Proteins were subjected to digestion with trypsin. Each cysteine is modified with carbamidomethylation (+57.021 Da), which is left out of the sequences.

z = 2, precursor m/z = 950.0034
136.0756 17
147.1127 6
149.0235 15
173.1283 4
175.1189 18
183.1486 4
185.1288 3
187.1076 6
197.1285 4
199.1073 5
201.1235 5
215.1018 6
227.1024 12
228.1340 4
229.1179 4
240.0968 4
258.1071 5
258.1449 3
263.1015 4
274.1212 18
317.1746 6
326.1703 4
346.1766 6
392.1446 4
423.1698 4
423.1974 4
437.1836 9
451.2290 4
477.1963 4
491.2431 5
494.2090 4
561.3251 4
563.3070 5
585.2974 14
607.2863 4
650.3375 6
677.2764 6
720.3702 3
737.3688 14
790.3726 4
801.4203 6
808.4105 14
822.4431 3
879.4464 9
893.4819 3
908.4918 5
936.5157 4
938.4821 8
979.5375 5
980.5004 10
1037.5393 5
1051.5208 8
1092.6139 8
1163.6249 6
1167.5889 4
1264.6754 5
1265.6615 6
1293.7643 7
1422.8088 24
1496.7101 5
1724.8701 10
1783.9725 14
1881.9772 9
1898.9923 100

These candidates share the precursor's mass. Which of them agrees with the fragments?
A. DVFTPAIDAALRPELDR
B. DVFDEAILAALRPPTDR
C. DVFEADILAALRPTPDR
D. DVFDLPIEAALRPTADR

Option B, DVFDEAILAALRPPTDR. b and y ions matched to peaks: 4 for A, 10 for B, 7 for C and 6 for D.

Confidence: 0.99
Peaks accounted for: y(1) at 175.1189, y(5) at 585.2974, y(12) at 1293.7643, y(13) at 1422.8088, y(16) at 1783.9725, b(2) at 215.1018, b(4) at 477.1963, b(6) at 677.2764, b(7) at 790.3726, b(16) at 1724.8701, y(8)-NH3 at 908.4918, y(9)-NH3 at 979.5375, y(10)-NH3 at 1092.6139, a(2) at 187.1076, p at 1898.9923, internal FDE at 392.1446